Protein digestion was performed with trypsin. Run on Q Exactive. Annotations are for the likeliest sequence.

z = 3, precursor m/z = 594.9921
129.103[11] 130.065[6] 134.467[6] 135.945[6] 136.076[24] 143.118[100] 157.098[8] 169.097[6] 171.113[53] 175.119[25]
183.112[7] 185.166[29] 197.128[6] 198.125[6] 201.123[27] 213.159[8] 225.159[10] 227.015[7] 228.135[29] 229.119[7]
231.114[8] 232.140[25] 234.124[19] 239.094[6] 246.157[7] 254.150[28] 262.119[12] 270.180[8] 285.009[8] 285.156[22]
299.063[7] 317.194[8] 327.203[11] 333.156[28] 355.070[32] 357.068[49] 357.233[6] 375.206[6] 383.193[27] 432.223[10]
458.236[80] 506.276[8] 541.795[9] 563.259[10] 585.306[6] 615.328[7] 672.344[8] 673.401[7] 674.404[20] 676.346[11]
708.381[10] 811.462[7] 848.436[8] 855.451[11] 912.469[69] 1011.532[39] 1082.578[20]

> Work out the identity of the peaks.
129.103 [internal VG-28], 143.118 [a2], 157.098 [internal VG], 171.113 [b2], 175.119 [y1], 228.135 [internal LN], 232.140 [y2], 234.124 [internal NF-28], 262.119 [internal NF], 270.180 [b3], 285.156 [internal GLN], 327.203 [b4], 333.156 [internal NFA], 375.206 [internal LNF], 458.236 [y4], 506.276 [y9(2+)], 541.795 [y10(2+)], 615.328 [y11(2+)], 672.344 [y12(2+)], 708.381 [y6], 855.451 [y7], 912.469 [y8], 1011.532 [y9], 1082.578 [y10]

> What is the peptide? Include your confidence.
GLVGLNFAVGFLHPEGR
Confidence: very high
Next best: none in contention
Likely also present: IVAGVGVPQLTAIMDAAR (3+), giving 213.159 [b2], 246.157 [y2], 317.194 [y3], 432.223 [y4], 563.259 [y5], 676.346 [y6], 848.436 [y8]